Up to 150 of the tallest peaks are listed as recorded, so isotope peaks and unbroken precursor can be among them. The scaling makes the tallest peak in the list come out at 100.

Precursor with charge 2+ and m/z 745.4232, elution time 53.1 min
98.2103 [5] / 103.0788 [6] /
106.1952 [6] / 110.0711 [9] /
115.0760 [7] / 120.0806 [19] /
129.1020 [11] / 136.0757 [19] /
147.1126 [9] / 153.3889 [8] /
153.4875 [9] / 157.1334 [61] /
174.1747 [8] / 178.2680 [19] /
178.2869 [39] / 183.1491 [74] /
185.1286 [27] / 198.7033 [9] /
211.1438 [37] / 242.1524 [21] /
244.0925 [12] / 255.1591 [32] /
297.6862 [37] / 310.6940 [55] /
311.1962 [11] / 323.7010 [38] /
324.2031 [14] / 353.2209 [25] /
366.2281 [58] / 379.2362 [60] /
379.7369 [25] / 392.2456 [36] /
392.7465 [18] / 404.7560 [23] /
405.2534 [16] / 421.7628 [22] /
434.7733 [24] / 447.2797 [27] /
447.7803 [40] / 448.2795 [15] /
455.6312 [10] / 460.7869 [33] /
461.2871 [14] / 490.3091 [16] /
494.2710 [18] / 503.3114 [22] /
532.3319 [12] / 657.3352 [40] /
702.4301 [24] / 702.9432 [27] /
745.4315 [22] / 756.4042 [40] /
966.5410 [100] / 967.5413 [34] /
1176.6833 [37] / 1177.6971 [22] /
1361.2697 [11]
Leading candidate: ALEPLPIVYYVGR - 99%
PTMs: none; Precursor mass error: -1.5 ppm; Bonds covered: 6 of 12; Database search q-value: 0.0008; Organism: Homo sapiens; Peptide ends: one end was not made by the enzyme; Residues the ladder does not order: A1-L2, P4-L5, P6-I7, Y10-R13
Fragment matches: 136.0757 [imm Y], 157.1334 [a2+], 185.1286 [b2+], 494.2710 [y4+], 657.3352 [y5+], 756.4042 [y6+], 966.5410 [y8+], 967.5413 [y8+ isotope], 1176.6833 [y10+]

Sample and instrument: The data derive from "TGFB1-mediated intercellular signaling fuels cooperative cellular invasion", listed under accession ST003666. Material from Homo sapiens was analysed. The study asks how leader and follower cell subpopulations, isolated from a collectively invading cancer cell population by image-guided selection (SaGA), communicate during cooperative invasion. Conditioned media from the two subpopulations were compared by label-free proteomics to define differences in their secreted proteins. Sample conditions: material: conditioned medium; strain: follower subpopulation. Digestion of the proteins employed trypsin. Recorded with HCD fragmentation (instrument: Thermo Orbitrap Fusion Lumos Tribrid).